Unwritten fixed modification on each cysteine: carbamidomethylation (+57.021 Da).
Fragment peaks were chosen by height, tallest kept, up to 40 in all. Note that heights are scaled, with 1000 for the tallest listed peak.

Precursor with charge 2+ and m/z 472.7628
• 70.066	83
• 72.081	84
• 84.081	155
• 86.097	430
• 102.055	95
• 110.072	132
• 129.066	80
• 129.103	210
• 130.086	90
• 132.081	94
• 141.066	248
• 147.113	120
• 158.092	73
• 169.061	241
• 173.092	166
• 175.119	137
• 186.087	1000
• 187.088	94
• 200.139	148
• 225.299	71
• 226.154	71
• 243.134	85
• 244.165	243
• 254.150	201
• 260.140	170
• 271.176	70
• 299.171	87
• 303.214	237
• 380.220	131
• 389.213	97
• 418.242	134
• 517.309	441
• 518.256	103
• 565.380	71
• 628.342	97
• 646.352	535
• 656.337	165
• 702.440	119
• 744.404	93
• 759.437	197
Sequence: ANIEVDRK
Chance of being right: 99%
Alternative assignments: n/a
PTMs: none; Molecular formula: C39H69N13O14; Intensity explained: 65%; Backbone bonds with an ion: 6 of 7; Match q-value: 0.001; Organism: Streptomyces peucetius; Specificity: one end was not made by the enzyme
Assignments:
* 72.081 = Imm-V
* 84.081 = Imm-K-17
* 86.097 = Imm-L/I
* 102.055 = Imm-E
* 129.103 = y1-18
* 130.086 = y1-17
* 147.113 = y1
* 158.092 = a2
* 169.061 = b2-17
* 186.087 = b2
* 187.088 = b2+i
* 243.134 = internal IE
* 271.176 = a3
* 299.171 = b3
* 303.214 = y2
* 380.220 = y6^2
* 418.242 = y3
* 517.309 = y4
* 628.342 = y5-18
* 646.352 = y5
* 759.437 = y6

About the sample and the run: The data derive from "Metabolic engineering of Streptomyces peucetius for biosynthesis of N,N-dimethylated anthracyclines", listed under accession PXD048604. The origin of the sample is Streptomyces peucetius subsp. caesius. Proteolysis was carried out with trypsin. Run on Q Exactive HF, fragmented with HCD.